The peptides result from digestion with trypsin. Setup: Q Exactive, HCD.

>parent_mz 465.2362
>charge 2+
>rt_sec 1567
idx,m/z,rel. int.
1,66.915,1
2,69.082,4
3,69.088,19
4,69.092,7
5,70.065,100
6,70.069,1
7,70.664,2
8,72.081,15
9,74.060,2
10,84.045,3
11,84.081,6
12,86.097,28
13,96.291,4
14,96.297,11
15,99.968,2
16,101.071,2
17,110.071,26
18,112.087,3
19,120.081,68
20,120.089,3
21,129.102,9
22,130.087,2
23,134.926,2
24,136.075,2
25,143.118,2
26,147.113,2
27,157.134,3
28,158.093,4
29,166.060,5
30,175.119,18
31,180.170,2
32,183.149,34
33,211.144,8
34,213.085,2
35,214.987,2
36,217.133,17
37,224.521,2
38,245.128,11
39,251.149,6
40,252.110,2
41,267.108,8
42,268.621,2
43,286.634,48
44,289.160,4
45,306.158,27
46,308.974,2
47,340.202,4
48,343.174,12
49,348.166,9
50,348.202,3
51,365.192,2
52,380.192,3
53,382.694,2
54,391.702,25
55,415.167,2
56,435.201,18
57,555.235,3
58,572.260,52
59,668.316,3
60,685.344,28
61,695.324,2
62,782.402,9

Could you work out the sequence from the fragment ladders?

The 2+ precursor at m/z 465.2362 corresponds to a neutral mass of 928.458 Da.

y fragments, read from the C-terminus, starting with one water and one proton (19.018):
y1 175.119: +156.101 = R
y2 306.158: +131.039 = M
y3 435.201: +129.043 = E
y4 572.260: +137.059 = H
y5 685.344: +113.084 = L/I
y6 782.402: +97.058 = P
MH+ minus the last y ion: 147.06 = F

The assignment is FPLHEMR, and calculation gives its mass as 928.459 Da. The mass differences alone cannot distinguish L from I.

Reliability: near certain, 99%
Peak annotations:
imm P	70.065
imm E-H2O	84.045
imm L/I	86.097
imm H	110.071
imm R-NH3	112.087
imm F	120.081
y1-NH3	158.093
y1	175.119
int(PL-CO)	183.149
int(PL)	211.144
a2	217.133
b2	245.128
int(LH)	251.149
int(HE)	267.108
y4^2+	286.634
y2	306.158
b3-H2O	340.202
y5^2+	343.174
int(PLH)	348.202
int(LHE)	380.192
y6-H2O^2+	382.694
y6^2+	391.702
y3	435.201
y4-NH3	555.235
y4	572.260
y5-NH3	668.316
y5	685.344
y6	782.402